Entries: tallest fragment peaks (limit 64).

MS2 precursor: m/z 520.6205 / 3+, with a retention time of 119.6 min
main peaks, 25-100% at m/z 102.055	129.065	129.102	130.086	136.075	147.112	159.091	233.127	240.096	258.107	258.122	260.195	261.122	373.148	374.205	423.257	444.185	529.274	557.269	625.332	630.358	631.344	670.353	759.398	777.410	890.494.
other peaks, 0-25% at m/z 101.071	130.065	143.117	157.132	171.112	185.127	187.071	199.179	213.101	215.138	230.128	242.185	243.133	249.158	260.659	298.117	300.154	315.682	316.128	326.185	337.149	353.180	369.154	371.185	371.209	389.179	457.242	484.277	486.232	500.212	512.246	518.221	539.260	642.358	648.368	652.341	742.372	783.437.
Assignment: LGEWALLEQPYIK [very strong]
Modified residues: none
Mass error: +0.1 ppm
Intensity explained: 83%
Backbone bonds with an ion: 11 of 12
Assignments:
b5: 557.269
int(PY): 261.122
y6: 777.410
y2: 260.195
y5-17: 631.344
int(GEWA): 444.185
y7: 890.494
Imm-W: 159.091
int(PY-28): 233.127
b6: 670.353
int(GEW): 373.148
int(PYI): 374.205
y1: 147.112
int(WA): 258.122
Imm-E: 102.055
int(EQ-18): 240.096
y1-17: 130.086
y3: 423.257
a5: 529.274
y1-18: 129.102
y6-18: 759.398
int(EQ): 258.107
Imm-Y: 136.075
int(LE): 243.133
int(LE-28): 215.138
b3: 300.154
y5: 648.368
Imm-Q: 101.071
a6: 642.358
b2: 171.112
y4(2+): 260.659
int(GE): 187.071
int(EW): 316.128
int(WA-28): 230.128
int(AL-28): 157.132
int(LLEQ): 484.277
int(AL): 185.127
b4: 486.232
int(WAL): 371.209
b5-18: 539.260
int(EW-18): 298.117
b7: 783.437
int(QPY): 389.179
int(EQPY): 518.221
y2-18: 242.185
b6-18: 652.341
a2: 143.117

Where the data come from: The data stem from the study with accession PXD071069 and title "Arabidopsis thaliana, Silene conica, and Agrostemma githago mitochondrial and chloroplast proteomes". The study asks how loss of mitochondrial tRNA and ribosomal protein genes has reshaped the mitochondrial translation machinery, by comparing proteomes of purified mitochondria, purified chloroplasts and total leaf tissue across flowering plants with different mitochondrial gene content. Two biological replicates were taken per species and sample type. This subset holds the Arabidopsis thaliana purified chloroplast replicates. Experimental condition: organism: Arabidopsis thaliana; strain: Col-0; material: purified chloroplasts from rosette leaves; time: about 9 weeks after sowing; medium: potting mix, short day (10 h light); extract: PreOmics iST lysis, S-trap tryptic digest. The peptides result from digestion with trypsin. MS/MS on Q Exactive HF, fragmentation by HCD.